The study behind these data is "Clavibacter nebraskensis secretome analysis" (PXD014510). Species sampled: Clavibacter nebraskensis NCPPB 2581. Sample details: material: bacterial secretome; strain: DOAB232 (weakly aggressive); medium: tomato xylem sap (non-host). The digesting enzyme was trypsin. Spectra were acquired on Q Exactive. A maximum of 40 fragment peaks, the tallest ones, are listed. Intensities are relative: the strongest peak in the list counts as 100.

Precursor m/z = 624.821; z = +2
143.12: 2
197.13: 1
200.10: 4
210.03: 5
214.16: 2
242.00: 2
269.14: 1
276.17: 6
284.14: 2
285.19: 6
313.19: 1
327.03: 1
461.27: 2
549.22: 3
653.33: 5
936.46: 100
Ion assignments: 936.46 y7; 276.17 y2; 285.19 a4; 653.33 y5; 200.10 b3; 284.14 internal PW; 313.19 b4
Rank 1: AAGIPWYVDTR [very likely]
Bond coverage: 4 of 10
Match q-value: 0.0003
From protein: Sugar ABC transporter, substrate-binding protein (CMN_00906, A0AAI9EJX2)
Position in protein: 143-153
Organism: Clavibacter nebraskensis
Measured neutral mass: 1247.627 Da
Order taken from the database: A1-G3, P5-W6, Y7-D9, T10-R11